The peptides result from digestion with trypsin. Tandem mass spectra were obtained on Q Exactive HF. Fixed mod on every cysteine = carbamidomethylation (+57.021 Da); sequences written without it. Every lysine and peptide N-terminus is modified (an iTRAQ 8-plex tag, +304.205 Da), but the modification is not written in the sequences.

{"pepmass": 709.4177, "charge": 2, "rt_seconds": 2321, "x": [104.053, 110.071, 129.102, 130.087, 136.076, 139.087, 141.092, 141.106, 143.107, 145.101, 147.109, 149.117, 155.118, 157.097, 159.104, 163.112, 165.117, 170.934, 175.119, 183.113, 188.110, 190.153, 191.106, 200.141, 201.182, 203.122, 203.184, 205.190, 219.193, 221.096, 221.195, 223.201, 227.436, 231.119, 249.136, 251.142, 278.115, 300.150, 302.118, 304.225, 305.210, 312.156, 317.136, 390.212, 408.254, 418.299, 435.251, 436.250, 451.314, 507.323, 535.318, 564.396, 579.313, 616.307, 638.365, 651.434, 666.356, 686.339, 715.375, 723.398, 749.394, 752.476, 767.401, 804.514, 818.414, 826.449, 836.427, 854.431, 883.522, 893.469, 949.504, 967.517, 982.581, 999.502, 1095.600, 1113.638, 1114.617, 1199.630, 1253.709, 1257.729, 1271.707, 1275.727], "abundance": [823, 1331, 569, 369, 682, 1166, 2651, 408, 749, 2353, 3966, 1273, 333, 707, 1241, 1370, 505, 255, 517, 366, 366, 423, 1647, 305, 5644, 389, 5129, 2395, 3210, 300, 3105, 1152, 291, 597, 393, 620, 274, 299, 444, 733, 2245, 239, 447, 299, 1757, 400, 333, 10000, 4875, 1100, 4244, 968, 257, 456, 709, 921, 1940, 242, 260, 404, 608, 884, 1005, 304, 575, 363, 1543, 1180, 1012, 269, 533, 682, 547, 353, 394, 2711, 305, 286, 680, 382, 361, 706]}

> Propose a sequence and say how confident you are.
MVMTSIK
Confidence: firm

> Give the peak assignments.
104.053 [imm(M)]; 305.210 [intact tag]; 408.254 [a1]; 436.250 [b1]; 451.314 [y1]; 507.323 [a2]; 535.318 [b2]; 564.396 [y2]; 638.365 [a3]; 651.434 [y3]; 666.356 [b3]; 749.394 [b4-H2O]; 752.476 [y4]; 767.401 [b4]; 836.427 [b5-H2O]; 854.431 [b5]; 883.522 [y5]; 949.504 [b6-H2O]; 967.517 [b6]; 982.581 [y6]

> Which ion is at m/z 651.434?
For m/z 651.434, the assignment is y3: the last 3 residues (SIK), charge 1+.

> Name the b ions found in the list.
b1, b2, b3, b4, b5 and b6.

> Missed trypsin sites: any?
No.